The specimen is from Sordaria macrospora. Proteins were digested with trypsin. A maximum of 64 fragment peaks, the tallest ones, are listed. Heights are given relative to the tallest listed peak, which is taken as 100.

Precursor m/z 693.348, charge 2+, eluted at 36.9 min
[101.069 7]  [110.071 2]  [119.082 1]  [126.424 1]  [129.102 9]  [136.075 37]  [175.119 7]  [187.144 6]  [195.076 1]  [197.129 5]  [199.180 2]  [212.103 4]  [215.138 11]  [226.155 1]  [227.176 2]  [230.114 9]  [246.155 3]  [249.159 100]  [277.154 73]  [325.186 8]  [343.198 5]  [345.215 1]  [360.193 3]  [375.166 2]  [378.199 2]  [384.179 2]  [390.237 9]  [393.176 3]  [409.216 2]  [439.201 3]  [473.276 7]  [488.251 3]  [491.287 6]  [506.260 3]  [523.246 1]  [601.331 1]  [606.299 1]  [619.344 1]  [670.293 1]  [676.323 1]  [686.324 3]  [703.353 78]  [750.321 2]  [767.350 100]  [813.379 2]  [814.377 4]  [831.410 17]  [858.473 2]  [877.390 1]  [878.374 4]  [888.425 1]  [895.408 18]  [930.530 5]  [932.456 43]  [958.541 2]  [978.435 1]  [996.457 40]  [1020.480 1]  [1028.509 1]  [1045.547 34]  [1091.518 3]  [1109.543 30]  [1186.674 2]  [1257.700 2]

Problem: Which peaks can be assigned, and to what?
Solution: 175.119 y1, 246.155 y2, 409.216 y3, 670.293 y5, 767.350 y6, 384.179 y6(2+), 895.408 y7, 996.457 y8, 1109.543 y9, 277.154 b2, 390.237 b3, 491.287 b4, 619.344 b5, 606.299 y5-64, 703.353 y6-64, 750.321 y6-17, 831.410 y7-64, 878.374 y7-17, 932.456 y8-64, 1045.547 y9-64, 473.276 b4-18, 601.331 b5-18, 249.159 a2, 187.144 int(IT-28), 197.129 int(IT-18), 199.180 int(II-28), 212.103 int(PN), 215.138 int(IT), 227.176 int(II), 230.114 int(TQ), 325.186 int(ITQ-18), 343.198 int(ITQ), 136.075 imm. Y

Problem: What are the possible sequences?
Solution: YIITQPNM[Oxidation]YAR (high)

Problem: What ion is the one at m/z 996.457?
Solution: The signal at m/z 996.457 corresponds to y8, namely the last 8 residues (TQPNMYAR), charge 1+.

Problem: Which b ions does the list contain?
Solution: b2, b3, b4 and b5.

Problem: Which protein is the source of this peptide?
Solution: Oxysterol-binding protein (SMACR_02977, A0A8S8ZZK9), residues 210 to 220.